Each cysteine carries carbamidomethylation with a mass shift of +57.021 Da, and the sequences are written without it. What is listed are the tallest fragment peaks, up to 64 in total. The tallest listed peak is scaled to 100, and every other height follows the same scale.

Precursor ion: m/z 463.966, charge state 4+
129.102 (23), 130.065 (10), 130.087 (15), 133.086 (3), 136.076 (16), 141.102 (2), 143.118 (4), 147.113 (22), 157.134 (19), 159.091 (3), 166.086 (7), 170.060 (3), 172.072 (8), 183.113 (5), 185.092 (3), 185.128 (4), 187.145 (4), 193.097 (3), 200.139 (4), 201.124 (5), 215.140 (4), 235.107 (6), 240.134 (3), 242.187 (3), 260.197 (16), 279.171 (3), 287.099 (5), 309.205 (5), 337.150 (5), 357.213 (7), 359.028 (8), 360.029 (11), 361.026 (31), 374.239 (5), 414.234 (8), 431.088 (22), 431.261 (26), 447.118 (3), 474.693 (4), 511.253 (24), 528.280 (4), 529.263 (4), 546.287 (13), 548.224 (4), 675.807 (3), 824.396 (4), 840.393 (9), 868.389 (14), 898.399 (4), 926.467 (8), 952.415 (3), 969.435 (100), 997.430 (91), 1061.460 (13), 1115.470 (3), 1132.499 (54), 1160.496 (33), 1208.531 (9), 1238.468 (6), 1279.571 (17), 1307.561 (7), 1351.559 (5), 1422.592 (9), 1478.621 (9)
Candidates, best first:
1. ALEQFLQEYFDGNLK and a calcium ion in place of two protons (+37.947 Da), position not fixed by the fragments (90%)
Protein match: Protein disulfide-isomerase A3 (Pdia3, P27773); Residues: 348-362; Species: Mus musculus
Peak identities: 969.435 (a8); 997.430 (b8); 1132.499 (a9); 1160.496 (b9); 431.261 (y4); 129.102 (y1-H2O); 147.113 (y1); 157.134 (a2); 1279.571 (a10); 136.076 (imm Y); 260.197 (y2); 130.087 (y1-NH3); 868.389 (b7); 546.287 (y5); 840.393 (a7); 1422.592 (b11); 414.234 (y4-NH3); 1307.561 (b10); 357.213 (y3-NH3); 287.099 (internal DGN); 374.239 (y3); 185.128 (b2); 528.280 (y5-H2O); 529.263 (y5-NH3); 242.187 (y2-H2O)

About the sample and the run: Taxonomy: Mus musculus. Recorded for this sample: strain: NOD; material: pancreatic islets. Proteolytic enzyme: trypsin. Instrument for these spectra: timsTOF. Fragment m/z values are singly charged equivalents where a charge could be assigned, and as recorded otherwise.